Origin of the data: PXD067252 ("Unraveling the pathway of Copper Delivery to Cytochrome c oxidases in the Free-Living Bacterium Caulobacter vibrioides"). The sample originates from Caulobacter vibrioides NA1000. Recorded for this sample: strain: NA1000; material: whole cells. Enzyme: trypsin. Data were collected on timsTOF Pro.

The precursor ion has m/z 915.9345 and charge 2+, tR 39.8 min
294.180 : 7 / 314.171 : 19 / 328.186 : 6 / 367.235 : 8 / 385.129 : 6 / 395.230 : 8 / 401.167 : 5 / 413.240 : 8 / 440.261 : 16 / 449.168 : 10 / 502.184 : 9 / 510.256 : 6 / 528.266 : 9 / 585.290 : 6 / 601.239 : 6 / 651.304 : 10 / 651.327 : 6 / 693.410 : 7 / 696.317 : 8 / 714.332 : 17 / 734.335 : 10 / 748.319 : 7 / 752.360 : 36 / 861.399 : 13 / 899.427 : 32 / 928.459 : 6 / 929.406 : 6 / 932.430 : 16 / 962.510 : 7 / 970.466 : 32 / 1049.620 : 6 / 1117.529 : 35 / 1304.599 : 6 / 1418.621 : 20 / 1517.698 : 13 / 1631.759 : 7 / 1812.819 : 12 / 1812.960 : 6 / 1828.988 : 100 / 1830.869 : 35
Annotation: y2 +FK (294.180), y5 +NQD (651.304), y6 +T (752.360), y7 +F (899.427), y8 +A (970.466), y9 +F (1117.529), y12 +DGE (1418.621), y13 +V (1517.698), b3 +EAI (314.171), b4 +V (413.240), b5 +D (528.266), b6 +G (585.290), b7 +E (714.332), b8 +F (861.399), b9 +A (932.430), b4-18 (395.230), b5-18 (510.256), b7-18 (696.317), IVD internal (328.186), VDGE internal (401.167), DGEF internal (449.168)
Best candidate: EAIVDGEFAFTNQDFK
ID confidence: 99%
PTMs: none; Theoretical neutral mass: 1829.8472 Da; Precursor error: +4.0 ppm; Explained intensity: 54%; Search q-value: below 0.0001; From protein: Chemotaxis protein methyltransferase (CCNA_00444, A0A0H3C6W0); Position in protein: 13-28; Organism: Caulobacter vibrioides